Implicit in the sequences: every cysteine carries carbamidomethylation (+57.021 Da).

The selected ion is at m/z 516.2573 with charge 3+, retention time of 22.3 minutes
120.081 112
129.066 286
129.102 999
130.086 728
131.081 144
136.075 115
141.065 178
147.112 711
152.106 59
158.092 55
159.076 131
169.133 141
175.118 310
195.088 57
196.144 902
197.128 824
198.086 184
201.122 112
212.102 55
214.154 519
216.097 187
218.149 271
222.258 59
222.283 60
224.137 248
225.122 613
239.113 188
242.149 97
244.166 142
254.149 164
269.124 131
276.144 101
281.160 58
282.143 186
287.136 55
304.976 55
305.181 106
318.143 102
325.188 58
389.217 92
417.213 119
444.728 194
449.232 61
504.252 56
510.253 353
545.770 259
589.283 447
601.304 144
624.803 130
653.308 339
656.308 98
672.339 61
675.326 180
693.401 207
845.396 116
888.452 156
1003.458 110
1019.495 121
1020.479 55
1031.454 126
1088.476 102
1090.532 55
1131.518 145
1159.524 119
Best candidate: QLGASAMGRPEGSSAK
Conf.: 0.99
Lower-ranked matches: nothing close
Mods: none; Chemical formula: C62H107N21O23S; Precursor error: -4.4 ppm; Intensity explained: 61%; Cleavages seen: 11 of 15; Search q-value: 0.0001; Protein: Tetratricopeptide repeat protein 39B (Ttc39b, Q8BYY4); Organism: Mus musculus; Neutral mass: 1545.750 Da
Peak annotations:
147.112: y1
218.149: y2
305.181: y3
449.232: y5
225.122: y5 2+
675.326: y7
888.452: y9
444.728: y9 2+
1019.495: y10
510.253: y10 2+
1090.532: y11
545.770: y11 2+
589.283: y12 2+
624.803: y13 2+
653.308: y14 2+
242.149: b2
129.102: y1-H2O
130.086: y1-NH3
201.122: y2-NH3
224.137: b2-H2O
281.160: b3-H2O
282.143: b3-NH3
656.308: b14-H2O 2+
214.154: a2
129.066: internal GA
131.081: internal AS-CO
141.065: internal AS-H2O
159.076: internal AS
198.086: internal GAS-H2O
216.097: internal GAS
287.136: internal GASA

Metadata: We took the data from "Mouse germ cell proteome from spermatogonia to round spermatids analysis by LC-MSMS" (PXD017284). Taxonomy: Mus musculus. The sample: material: male germ cells; fraction: fraction 3. Proteins were digested with trypsin. The mass spectrometer used was Q Exactive HF, with HCD as the fragmentation method.